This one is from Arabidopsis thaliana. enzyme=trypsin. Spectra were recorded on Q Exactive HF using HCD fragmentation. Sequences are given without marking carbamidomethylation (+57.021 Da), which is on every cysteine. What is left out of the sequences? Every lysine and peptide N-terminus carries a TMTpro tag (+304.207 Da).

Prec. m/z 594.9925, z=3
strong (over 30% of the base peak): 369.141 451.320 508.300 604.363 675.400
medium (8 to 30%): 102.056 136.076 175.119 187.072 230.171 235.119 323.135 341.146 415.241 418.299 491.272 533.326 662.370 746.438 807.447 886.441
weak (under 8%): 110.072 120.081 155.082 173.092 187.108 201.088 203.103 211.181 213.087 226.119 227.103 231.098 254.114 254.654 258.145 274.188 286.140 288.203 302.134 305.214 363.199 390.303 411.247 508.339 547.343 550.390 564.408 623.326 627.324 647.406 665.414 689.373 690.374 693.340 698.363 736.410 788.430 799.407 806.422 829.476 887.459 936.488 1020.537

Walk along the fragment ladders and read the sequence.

Charge 3+ and m/z 594.9925 put the neutral mass of the precursor at 1781.956 Da.

y fragments, read from the C-terminus, starting with one water and one proton (19.018):
y1 175.119: +156.101 = R
y2 274.188: +99.069 = V
y3 411.247: +137.059 = H
y4 508.300: +97.053 = P
y5 623.326: +115.026 = D
y6 736.410: +113.084 = L/I
y7 807.447: +71.037 = A
y8 936.488: +129.041 = E
From the last y ion up to MH+: 846.47 = a gap (residues unknown)

b ions in order from the N-terminus, measured from a proton (1.007):
b1 418.299: +417.292 = L/I with the terminal +304.21
b2 533.326: +115.027 = D
b3 604.363: +71.037 = A
b4 675.400: +71.037 = A
b5 746.438: +71.038 = A

The complement of y 936.488 lies 101.04 from b 746.438: T

The sequence assigned to this spectrum is IDAAATEALDPHVR, and its computed mass is 1781.960 Da. The mass differences alone cannot distinguish L from I.

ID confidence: 0.99
Fragment matches:
- 175.12: y1
- 274.19: y2
- 411.25: y3
- 508.30: y4
- 254.65: y4++
- 623.33: y5
- 736.41: y6
- 807.45: y7
- 936.49: y8
- 418.30: b1
- 533.33: b2
- 604.36: b3
- 675.40: b4
- 746.44: b5
- 491.27: y4-NH3
- 829.48: b6-H2O
- 390.30: a1
- 647.41: a4
- 155.08: int. AT-H2O
- 173.09: int. AT
- 187.07: int. DA
- 201.09: int. EA
- 203.10: int. TE-CO
- 213.09: int. DP
- 231.10: int. TE
- 235.12: int. PH
- 302.13: int. ATE
- 102.06: imm(E)
- 110.07: imm(H)
- 305.21: cleaved tag